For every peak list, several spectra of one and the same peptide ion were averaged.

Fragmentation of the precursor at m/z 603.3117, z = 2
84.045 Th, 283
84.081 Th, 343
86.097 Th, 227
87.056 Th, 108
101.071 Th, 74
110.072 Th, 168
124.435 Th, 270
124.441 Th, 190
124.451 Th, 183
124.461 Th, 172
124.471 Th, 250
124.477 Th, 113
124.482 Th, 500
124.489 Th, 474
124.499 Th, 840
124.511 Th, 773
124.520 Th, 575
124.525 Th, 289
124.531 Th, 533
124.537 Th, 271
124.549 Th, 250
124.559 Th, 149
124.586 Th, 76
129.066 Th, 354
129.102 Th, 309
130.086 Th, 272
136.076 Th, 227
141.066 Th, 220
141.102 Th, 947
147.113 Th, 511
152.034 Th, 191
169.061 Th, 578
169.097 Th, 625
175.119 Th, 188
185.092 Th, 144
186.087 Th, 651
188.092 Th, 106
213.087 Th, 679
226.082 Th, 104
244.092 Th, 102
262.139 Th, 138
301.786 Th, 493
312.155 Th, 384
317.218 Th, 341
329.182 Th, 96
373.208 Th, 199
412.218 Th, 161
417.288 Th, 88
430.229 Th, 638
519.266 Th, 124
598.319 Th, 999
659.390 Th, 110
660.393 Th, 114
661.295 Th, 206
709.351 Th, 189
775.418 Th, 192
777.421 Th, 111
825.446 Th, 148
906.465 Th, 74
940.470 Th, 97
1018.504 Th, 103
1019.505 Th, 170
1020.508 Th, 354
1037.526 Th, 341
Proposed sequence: PAPDVQPAPADK [near certain]
Modifications: none; Chemical formula: C53H84N14O18; Calculated monoisotopic mass: 1204.6088 Da; Matched intensity: 37%; Backbone bonds with an ion: 7 of 11; Order not shown by the fragments: P1-A2, V5-Q6, P7-A8, P9-A10
Fragment annotation: 84.045 imm. Q-NH3 | 84.081 imm. K-NH3 | 101.071 imm. Q | 129.102 y_1-H2O | 130.086 y_1-NH3 | 141.102 a_2 | 147.113 y_1 | 169.097 b_2 | 262.139 y_2 | 312.155 int. PDV | 412.218 y_4-H2O | 430.229 y_4 | 519.266 y_10++ | 598.319 y_6 | 709.351 y_7-NH3 | 825.446 y_8 | 940.470 y_9 | 1019.505 y_10-H2O | 1020.508 y_10-NH3 | 1037.526 y_10

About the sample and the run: The specimen is from Escherichia coli. Fragmentation method: HCD.